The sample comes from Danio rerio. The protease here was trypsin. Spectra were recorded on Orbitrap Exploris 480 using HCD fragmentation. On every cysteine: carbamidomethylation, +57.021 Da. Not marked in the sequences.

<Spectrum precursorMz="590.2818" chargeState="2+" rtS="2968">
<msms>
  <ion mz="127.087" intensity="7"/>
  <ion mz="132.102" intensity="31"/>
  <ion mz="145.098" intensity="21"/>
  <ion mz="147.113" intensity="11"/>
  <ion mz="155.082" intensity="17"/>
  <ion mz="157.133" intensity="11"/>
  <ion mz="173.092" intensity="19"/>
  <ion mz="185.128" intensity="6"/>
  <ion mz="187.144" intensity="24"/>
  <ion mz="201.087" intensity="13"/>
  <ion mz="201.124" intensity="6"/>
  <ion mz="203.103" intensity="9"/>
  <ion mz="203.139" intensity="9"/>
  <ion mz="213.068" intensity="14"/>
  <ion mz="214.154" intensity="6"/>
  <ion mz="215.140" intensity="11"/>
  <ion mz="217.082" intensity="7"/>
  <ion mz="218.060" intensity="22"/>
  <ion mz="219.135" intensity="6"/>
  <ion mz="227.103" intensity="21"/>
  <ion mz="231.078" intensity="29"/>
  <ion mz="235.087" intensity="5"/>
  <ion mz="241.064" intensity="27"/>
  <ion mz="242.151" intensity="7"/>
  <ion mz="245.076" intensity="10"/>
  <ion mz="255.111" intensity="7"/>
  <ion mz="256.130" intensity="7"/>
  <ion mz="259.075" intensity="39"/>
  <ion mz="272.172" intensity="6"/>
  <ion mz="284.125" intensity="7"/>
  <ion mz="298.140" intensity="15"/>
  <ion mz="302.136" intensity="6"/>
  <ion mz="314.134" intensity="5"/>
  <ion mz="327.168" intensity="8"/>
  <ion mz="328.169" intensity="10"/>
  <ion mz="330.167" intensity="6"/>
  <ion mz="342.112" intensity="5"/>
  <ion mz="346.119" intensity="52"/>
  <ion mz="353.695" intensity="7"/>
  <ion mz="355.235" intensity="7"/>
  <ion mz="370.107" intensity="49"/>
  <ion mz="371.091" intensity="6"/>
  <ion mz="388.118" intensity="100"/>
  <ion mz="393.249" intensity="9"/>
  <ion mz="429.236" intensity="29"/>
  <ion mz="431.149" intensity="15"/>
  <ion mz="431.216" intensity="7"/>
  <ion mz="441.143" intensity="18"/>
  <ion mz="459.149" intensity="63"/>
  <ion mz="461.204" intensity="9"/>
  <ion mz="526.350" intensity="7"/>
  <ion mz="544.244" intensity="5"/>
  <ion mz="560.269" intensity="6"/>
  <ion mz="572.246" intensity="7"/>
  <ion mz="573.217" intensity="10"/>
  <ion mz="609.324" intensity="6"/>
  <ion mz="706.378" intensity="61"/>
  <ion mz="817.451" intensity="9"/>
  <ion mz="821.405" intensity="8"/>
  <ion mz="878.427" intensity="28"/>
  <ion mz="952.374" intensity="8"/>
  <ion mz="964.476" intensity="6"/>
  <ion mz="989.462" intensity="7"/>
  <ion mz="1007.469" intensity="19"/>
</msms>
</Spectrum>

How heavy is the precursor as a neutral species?
1178.549 Da [(m/z − 1.00728) × 2].

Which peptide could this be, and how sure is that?
ATEGDPTDFVK [99%]

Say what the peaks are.
147.113 = y1 | 393.249 = y3 | 609.324 = y5 | 706.378 = y6 | 353.695 = y6(2+) | 821.405 = y7 | 878.427 = y8 | 1007.469 = y9 | 173.092 = b2 | 302.136 = b3 | 989.462 = y9-H2O | 155.082 = b2-H2O | 284.125 = b3-H2O | 145.098 = a2 | 314.134 = internal DPT | 461.204 = internal PTDF | 560.269 = internal PTDFV

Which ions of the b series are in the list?
b2 and b3.

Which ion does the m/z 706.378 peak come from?
Peak m/z 706.378 -> y6: the last 6 residues (PTDFVK), charge 1+.

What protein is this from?
Transmembrane protein 205 (tmem205, A1L2F6), residues 2 to 12.